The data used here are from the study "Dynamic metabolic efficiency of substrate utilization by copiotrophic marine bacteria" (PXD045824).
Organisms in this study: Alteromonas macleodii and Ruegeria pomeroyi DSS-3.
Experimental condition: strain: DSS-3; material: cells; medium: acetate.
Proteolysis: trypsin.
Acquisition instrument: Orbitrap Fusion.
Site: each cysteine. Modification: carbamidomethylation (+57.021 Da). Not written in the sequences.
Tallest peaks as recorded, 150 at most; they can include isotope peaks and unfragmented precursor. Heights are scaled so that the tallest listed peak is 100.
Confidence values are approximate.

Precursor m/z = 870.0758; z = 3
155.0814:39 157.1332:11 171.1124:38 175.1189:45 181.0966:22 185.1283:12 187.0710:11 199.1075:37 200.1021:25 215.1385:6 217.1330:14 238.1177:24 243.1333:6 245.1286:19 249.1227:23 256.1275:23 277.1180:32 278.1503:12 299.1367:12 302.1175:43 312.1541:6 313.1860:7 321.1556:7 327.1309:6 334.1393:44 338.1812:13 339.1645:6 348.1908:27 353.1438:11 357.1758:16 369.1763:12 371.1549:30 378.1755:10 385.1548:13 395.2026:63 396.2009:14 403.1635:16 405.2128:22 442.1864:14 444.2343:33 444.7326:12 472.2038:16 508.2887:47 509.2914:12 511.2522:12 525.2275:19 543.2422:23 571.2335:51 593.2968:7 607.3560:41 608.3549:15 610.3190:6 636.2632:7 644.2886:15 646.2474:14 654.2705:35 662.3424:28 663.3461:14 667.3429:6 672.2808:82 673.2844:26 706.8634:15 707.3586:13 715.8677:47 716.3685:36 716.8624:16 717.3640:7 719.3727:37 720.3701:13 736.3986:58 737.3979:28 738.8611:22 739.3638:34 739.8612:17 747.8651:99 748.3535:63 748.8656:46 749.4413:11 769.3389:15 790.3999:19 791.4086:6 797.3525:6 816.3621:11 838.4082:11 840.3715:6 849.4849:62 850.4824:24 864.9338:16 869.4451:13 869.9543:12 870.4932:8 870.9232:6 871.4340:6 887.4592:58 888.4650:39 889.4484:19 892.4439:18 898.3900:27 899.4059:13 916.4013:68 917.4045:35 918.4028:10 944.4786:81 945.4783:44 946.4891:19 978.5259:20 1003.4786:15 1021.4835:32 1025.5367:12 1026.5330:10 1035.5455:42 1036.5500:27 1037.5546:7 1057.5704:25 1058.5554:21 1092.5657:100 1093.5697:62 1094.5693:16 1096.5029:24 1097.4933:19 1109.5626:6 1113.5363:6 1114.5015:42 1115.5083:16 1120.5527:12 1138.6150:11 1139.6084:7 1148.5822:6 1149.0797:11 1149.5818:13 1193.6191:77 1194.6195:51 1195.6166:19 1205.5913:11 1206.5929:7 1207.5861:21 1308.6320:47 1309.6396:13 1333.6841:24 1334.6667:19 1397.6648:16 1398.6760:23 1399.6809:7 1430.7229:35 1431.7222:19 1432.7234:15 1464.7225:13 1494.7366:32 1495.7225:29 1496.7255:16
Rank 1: TPGTDAEPFPTPGM(+15.99)TGGEIEVLGYR - almost certain
PTMs: oxidation on M14 | Share of listed intensity explained: 60% | Bond coverage: 21 of 24 | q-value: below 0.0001 | From protein: Isobutyryl-CoA dehydrogenase (SPO0693, Q5LVK7) | Residues: 365-389 | Neutral mass: 2607.206 Da | Residues the ladder does not order: T1-P2, P10-T11, G13-M14
Assignments: 155.08 int(PG); 171.11 a2; 175.12 y1; 181.10 b2-H2O; 187.07 int(DA); 199.11 b2; 215.14 int(EI-CO); 217.13 int(PF-CO); 238.12 b3-H2O; 243.13 int(EI); 245.13 int(PF); 256.13 b3; 302.12 int(PGM(+15.99)); 321.16 y2-NH3; 338.18 y2; 339.16 b4-H2O; 357.18 b4; 371.15 int(PGTD); 378.18 y3-NH3; 395.20 y3; 403.16 int(TPGM(+15.99)); 472.20 b5; 508.29 y4; 509.29 y4 13C; 525.23 b6-H2O; 543.24 b6; 571.23 int(PGTDAE); 607.36 y5; 608.35 y5 13C; 644.29 a7; 654.27 b7-H2O; 672.28 b7; 673.28 b7 13C; 715.87 y14-CH4SO(2+); 716.37 y14-CH4SO(2+) 13C; 719.37 y6-NH3; 720.37 y6-NH3 13C; 736.40 y6; 737.40 y6 13C; 738.86 y14-H2O(2+); 739.36 y14-H2O(2+) 13C; 739.86 y14-H2O(2+) 13C2; 747.87 y14(2+); 769.34 b8; 838.41 y16-NH3(2+); 849.48 y7; 850.48 y7 13C; 898.39 b9-H2O; 916.40 b9; 917.40 b9 13C; 918.40 b9 13C2; 978.53 y8; 1035.55 y9; 1036.55 y9 13C; 1037.55 y9 13C2; 1092.57 y10; 1093.57 y10 13C; 1094.57 y10 13C2; 1096.50 b11-H2O; 1114.50 b11; 1115.51 b11 13C; 1193.62 y11; 1194.62 y11 13C; 1195.62 y11 13C2; 1397.66 y13; 1398.68 y13 13C; 1399.68 y13 13C2; 1430.72 y14-CH4SO; 1431.72 y14-CH4SO 13C; 1432.72 y14-CH4SO 13C2; 1494.74 y14